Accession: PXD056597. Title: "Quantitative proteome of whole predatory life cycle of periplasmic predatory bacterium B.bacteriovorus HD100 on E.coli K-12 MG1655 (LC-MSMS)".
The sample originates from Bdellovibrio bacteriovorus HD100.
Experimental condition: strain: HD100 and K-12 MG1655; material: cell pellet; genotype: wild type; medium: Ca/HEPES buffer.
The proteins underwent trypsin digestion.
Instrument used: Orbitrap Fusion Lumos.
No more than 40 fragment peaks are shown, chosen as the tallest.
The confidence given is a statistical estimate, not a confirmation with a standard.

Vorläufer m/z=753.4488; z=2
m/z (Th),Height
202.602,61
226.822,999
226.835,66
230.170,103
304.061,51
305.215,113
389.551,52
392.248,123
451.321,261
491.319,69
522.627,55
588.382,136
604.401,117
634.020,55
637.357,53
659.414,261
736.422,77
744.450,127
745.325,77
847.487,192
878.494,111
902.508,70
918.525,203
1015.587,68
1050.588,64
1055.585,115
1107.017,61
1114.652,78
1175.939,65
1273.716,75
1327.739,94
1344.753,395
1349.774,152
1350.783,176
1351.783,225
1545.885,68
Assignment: [+304.2071]-SVIQDAHK[+304.2071], almost certain, 99%
Mods: a TMTpro tag on the N-terminus and a TMTpro tag on K8; Precursor mass error: -1.9 ppm; Intensity explained: 38%; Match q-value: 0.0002; From protein: 2-nitropropane dioxygenase (Bd2156, Q6ML62); Residues: 108-115; Observed mass: 1504.883 Da; Order taken from the database: Q4-D5
Assignments:
m/z 305.215: cleaved tag
m/z 392.248: b1
m/z 451.321: y1
m/z 491.319: b2
m/z 588.382: y2
m/z 604.401: b3
m/z 659.414: y3
m/z 744.450: p-H2O 2+
m/z 847.487: b5
m/z 902.508: y5
m/z 918.525: b6
m/z 1015.587: y6
m/z 1055.585: b7
m/z 1114.652: y7